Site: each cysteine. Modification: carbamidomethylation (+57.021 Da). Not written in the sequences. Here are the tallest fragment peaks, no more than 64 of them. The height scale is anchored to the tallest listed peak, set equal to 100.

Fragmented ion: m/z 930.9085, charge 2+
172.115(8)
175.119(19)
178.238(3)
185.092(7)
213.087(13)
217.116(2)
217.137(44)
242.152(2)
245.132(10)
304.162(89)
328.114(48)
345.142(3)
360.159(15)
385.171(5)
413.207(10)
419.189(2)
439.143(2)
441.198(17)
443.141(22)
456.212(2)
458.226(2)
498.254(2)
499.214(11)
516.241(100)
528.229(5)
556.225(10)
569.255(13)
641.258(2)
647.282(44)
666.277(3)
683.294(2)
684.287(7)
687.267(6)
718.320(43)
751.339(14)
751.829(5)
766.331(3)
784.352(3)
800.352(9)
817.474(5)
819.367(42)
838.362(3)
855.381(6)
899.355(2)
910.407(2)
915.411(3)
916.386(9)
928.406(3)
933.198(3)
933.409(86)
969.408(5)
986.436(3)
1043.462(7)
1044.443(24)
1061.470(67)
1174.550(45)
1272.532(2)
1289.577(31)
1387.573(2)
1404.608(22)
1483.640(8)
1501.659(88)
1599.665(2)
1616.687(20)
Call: MLDPDDLQNTAMPDER
Confidence in the match: 99%
Formula: C75H121N21O30S2; Theoretical neutral mass: 1859.8030 Da; Precursor error: -0.3 ppm; Cleavages seen: 14 of 15; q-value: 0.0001; Precursor neutral mass: 1859.802 Da; Residues whose order the peaks leave open: M1-L2
What each peak is:
ion	m/z
y1 +R	175.12
y2 +E	304.16
y3 +D	419.19
y4 +P	516.24
y5 +M	647.28
y6 +A	718.32
y7 +T	819.37
y8 +N	933.41
y9 +Q	1061.47
y10 +L	1174.55
y11 +D	1289.58
y12 +D	1404.61
y13 +P	1501.66
y13++	751.34
y14 +D	1616.69
b2 +ML	245.13
b3 +D	360.16
b6 +PDD	687.27
b7 +L	800.35
b8 +Q	928.41
y4-NH3	499.21
y8-NH3	916.39
y9-H2O	1043.46
y9-NH3	1044.44
y12-NH3	1387.57
y13-H2O	1483.64
y14-NH3	1599.67
a2	217.14
internal-DP-CO	185.09
internal-DP	213.09
internal-LQ	242.15
internal-DPD	328.11
internal-LDPD	441.20
internal-DPDD	443.14
internal-PDDLQ	569.26

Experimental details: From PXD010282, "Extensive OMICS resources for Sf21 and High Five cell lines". Species in the dataset: Spodoptera frugiperda and Trichoplusia ni. Proteins were cut into peptides with trypsin. Note that fragments of known charge are reported as if singly charged.